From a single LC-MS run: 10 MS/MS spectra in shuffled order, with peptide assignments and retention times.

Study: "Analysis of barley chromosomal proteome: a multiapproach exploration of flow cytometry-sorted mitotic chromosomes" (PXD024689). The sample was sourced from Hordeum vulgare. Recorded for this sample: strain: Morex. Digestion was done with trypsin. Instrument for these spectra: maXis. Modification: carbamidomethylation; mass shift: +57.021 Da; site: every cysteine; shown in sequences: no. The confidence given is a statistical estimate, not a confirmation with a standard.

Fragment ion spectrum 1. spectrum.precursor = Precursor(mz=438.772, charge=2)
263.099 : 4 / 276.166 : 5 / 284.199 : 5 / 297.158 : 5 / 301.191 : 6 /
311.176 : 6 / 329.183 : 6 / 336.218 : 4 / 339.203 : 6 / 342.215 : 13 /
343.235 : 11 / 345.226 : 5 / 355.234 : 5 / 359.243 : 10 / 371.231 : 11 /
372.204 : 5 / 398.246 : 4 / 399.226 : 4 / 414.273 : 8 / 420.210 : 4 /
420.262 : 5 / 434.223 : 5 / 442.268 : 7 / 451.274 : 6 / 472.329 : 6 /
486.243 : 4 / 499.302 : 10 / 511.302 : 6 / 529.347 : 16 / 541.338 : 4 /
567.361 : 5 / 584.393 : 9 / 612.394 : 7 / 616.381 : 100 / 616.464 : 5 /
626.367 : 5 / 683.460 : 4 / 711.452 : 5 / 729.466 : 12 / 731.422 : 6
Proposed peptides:
1. FLSGLLAR | 0.99
Assigned peaks: {"284.199": "internal-GLL", "342.215": "y3-NH3", "355.234": "internal-GLLA", "359.243": "y3", "371.231": "internal-LSGL", "472.329": "y4", "529.347": "y5", "616.381": "y6", "711.452": "y7-H2O", "729.466": "y7"}
tR = 43.3 min

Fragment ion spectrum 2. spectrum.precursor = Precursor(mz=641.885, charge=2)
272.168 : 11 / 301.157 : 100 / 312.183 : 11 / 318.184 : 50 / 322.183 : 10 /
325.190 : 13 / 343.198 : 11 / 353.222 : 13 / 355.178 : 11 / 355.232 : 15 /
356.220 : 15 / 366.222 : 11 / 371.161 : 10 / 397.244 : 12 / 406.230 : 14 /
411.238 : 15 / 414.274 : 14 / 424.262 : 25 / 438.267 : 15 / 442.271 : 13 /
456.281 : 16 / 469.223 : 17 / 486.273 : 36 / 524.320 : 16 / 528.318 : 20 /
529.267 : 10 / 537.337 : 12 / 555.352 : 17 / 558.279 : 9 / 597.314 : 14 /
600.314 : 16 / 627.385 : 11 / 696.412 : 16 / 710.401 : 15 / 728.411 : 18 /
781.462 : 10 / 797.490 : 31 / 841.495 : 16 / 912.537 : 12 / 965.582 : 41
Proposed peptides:
1. AVVTALKNPAWL | 0.99
Assigned peaks: {"318.184": "y2", "353.222": "b4-H2O", "355.178": "internal-PAW", "411.238": "internal-KNPA", "414.274": "a5", "424.262": "b5-H2O", "442.271": "b5", "469.223": "internal-NPAW", "486.273": "y4", "537.337": "b6-H2O", "555.352": "b6", "600.314": "y5", "728.411": "y6", "797.490": "b8", "841.495": "y7", "912.537": "y8", "965.582": "b10"}
tR = 50.0 min

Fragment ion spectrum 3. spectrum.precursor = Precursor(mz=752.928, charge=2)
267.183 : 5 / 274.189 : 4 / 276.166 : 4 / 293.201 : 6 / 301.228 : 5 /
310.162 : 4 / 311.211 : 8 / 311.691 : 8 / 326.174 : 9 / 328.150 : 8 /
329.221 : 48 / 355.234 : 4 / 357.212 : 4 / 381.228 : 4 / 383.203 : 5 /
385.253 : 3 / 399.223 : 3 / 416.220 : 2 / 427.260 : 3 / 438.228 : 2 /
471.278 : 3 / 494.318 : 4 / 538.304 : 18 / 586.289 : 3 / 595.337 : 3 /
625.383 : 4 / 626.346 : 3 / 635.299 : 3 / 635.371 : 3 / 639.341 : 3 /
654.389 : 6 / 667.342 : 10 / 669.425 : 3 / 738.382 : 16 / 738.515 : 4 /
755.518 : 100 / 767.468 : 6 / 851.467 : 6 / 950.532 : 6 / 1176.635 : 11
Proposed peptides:
1. KVTPEVIAEYTVR | 0.99
Assigned peaks: {"274.189": "y2", "301.228": "a3", "311.211": "b3-H2O", "326.174": "internal-PEV", "328.150": "internal-TPE", "329.221": "b3", "538.304": "y4", "639.341": "y11 2+", "654.389": "b6", "667.342": "y5", "738.382": "y6", "767.468": "b7", "851.467": "y7", "950.532": "y8", "1176.635": "y10"}
tR = 37.9 min

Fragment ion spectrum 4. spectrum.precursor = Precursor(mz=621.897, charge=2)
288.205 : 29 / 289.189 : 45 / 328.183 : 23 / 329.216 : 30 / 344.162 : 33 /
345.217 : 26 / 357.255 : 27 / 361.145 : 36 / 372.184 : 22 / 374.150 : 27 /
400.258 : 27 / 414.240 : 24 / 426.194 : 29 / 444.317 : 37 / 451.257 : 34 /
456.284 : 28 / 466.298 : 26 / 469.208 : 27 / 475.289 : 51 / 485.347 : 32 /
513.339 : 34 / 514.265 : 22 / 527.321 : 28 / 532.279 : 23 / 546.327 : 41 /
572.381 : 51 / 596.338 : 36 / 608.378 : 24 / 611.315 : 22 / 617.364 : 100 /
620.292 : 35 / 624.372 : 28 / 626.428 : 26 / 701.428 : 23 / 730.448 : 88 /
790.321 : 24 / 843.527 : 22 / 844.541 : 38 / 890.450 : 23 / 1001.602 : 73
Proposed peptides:
1. KISALIAASVAAK | 0.99
Assigned peaks: {"289.189": "y3", "329.216": "b3", "400.258": "b4", "475.289": "y5", "485.347": "a5", "513.339": "b5", "546.327": "y6", "617.364": "y7", "626.428": "b6", "730.448": "y8", "843.527": "y9", "1001.602": "y11"}
tR = 33.8 min

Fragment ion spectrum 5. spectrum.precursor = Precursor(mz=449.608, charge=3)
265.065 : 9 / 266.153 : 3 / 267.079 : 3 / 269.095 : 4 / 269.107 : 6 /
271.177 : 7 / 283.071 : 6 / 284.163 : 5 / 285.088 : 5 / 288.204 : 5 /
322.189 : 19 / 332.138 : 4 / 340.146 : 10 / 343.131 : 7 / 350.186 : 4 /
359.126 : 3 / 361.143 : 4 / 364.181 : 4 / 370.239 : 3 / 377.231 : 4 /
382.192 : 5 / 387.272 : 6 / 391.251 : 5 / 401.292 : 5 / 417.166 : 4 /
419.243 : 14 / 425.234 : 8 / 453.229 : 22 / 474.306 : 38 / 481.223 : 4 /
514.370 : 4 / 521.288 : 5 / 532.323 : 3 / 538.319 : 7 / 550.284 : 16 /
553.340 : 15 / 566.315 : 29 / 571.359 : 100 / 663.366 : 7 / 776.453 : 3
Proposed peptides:
1. IAHMLPLPSVLR | 0.99
Assigned peaks: {"266.153": "internal-PSV-H2O", "269.107": "internal-HM", "271.177": "y2-NH3", "284.163": "internal-PSV", "288.204": "y2", "322.189": "b3", "340.146": "internal-AHM", "382.192": "internal-HML", "387.272": "y3", "391.251": "y7 2+", "425.234": "a4", "453.229": "b4", "474.306": "y4", "538.319": "a5", "566.315": "b5", "571.359": "y5", "663.366": "b6", "776.453": "b7"}
tR = 50.0 min

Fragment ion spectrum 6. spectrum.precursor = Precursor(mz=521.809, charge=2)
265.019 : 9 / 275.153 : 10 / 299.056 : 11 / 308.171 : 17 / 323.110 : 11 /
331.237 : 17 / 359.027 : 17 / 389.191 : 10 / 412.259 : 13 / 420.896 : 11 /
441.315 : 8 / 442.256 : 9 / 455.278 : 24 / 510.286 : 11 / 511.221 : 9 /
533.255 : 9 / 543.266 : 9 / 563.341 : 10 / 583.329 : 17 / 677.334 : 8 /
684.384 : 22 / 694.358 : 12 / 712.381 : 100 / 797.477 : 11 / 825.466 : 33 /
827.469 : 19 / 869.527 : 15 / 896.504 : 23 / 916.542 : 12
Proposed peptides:
1. GGAIRQELAK | 0.99
Assigned peaks: {"331.237": "y3", "455.278": "b5", "684.384": "a7", "712.381": "b7", "825.466": "b8", "896.504": "b9"}
tR = 6.9 min

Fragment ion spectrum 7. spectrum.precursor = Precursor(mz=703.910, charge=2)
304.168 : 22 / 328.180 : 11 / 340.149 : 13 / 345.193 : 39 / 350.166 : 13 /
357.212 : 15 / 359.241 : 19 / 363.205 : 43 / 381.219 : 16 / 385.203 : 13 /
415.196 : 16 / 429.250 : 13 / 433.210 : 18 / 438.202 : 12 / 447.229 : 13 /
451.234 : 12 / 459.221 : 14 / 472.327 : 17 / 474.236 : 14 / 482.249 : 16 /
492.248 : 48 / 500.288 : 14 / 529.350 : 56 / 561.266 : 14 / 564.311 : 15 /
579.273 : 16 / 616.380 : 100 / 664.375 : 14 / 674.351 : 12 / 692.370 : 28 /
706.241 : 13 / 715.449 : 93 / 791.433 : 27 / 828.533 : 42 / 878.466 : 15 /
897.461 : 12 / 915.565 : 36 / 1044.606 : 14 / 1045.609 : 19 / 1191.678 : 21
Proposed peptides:
1. SKFESLVSGLIAR | 0.99
Assigned peaks: {"345.193": "b3-H2O", "357.212": "internal-LVSG", "359.241": "y3", "363.205": "b3", "472.327": "y4", "474.236": "b4-H2O", "492.248": "b4", "529.350": "y5", "561.266": "b5-H2O", "616.380": "y6", "674.351": "b6-H2O", "692.370": "b6", "715.449": "y7", "791.433": "b7", "828.533": "y8", "878.466": "b8", "915.565": "y9", "1044.606": "y10", "1191.678": "y11"}
tR = 51.2 min

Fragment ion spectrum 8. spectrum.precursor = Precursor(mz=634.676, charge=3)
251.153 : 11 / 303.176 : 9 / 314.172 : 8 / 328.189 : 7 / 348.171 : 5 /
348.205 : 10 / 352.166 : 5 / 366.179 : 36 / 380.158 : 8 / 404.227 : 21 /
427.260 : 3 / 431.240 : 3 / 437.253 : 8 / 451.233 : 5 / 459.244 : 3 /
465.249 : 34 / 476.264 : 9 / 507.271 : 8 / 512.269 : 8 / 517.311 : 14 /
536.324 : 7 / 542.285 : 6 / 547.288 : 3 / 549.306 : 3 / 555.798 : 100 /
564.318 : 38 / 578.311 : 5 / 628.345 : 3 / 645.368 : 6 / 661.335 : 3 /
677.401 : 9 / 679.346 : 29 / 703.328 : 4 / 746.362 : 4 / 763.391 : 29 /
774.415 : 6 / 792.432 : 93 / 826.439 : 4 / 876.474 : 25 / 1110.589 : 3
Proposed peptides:
1. IHDVVLDPHLQGFQQR | 0.99
Assigned peaks: {"251.153": "b2", "303.176": "y2", "314.172": "internal-DVV", "328.189": "internal-VLD", "348.171": "b3-H2O", "348.205": "internal-PHL", "352.166": "internal-HDV", "366.179": "b3", "427.260": "internal-DVVL", "431.240": "y3", "437.253": "a4", "451.233": "internal-HDVV", "465.249": "b4", "476.264": "internal-PHLQ", "507.271": "y8 2+", "536.324": "a5", "547.288": "y9-NH3 2+", "555.798": "y9 2+", "564.318": "b5", "578.311": "y4", "661.335": "y11-NH3 2+", "677.401": "b6", "746.362": "y6-NH3", "763.391": "y6", "774.415": "b7-H2O", "792.432": "b7", "826.439": "y14 2+", "876.474": "y7", "1110.589": "y9"}
tR = 37.8 min

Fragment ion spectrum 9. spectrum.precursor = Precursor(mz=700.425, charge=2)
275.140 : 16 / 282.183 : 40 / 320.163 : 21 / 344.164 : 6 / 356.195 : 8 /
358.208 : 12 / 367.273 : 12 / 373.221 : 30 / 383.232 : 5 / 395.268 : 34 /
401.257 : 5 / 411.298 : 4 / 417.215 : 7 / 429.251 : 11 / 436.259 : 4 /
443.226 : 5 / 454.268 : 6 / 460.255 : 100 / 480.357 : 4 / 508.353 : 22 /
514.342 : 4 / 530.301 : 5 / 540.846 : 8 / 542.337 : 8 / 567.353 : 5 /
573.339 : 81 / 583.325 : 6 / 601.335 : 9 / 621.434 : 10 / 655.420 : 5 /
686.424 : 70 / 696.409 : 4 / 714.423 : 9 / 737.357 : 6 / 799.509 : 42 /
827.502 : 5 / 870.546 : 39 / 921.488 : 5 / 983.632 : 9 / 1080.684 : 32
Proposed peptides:
1. TAFPLALILSPTR | 0.99
Assigned peaks: {"282.183": "internal-PLA", "320.163": "b3", "356.195": "y3-NH3", "373.221": "y3", "395.268": "internal-PLAL", "411.298": "internal-LALI", "417.215": "b4", "429.251": "internal-AFPL", "443.226": "y4-NH3", "460.255": "y4", "508.353": "internal-PLALI", "530.301": "b5", "540.846": "y10 2+", "573.339": "y5", "583.325": "b6-H2O", "601.335": "b6", "621.434": "internal-PLALIL", "686.424": "y6", "696.409": "b7-H2O", "714.423": "b7", "799.509": "y7", "827.502": "b8", "870.546": "y8", "983.632": "y9", "1080.684": "y10"}
tR = 62.4 min

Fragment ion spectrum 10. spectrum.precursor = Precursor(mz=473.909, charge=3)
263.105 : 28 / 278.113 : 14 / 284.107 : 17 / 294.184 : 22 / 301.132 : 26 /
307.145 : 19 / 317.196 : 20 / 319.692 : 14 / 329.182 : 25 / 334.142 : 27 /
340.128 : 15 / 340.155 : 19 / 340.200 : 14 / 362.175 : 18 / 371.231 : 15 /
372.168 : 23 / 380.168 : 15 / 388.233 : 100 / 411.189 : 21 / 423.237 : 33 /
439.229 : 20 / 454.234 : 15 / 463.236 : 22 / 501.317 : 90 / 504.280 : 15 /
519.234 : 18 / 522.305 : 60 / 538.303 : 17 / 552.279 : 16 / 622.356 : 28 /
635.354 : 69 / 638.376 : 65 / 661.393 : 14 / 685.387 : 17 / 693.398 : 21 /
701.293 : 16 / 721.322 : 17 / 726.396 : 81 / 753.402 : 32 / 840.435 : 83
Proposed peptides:
1. AFDFVSDHLAAAR | 0.99
Assigned peaks: {"317.196": "y3", "319.692": "y6 2+", "334.142": "b3", "340.128": "internal-SDH", "362.175": "internal-DFV", "388.233": "y4", "501.317": "y5", "638.376": "y6", "753.402": "y7", "840.435": "y8"}
tR = 41.5 min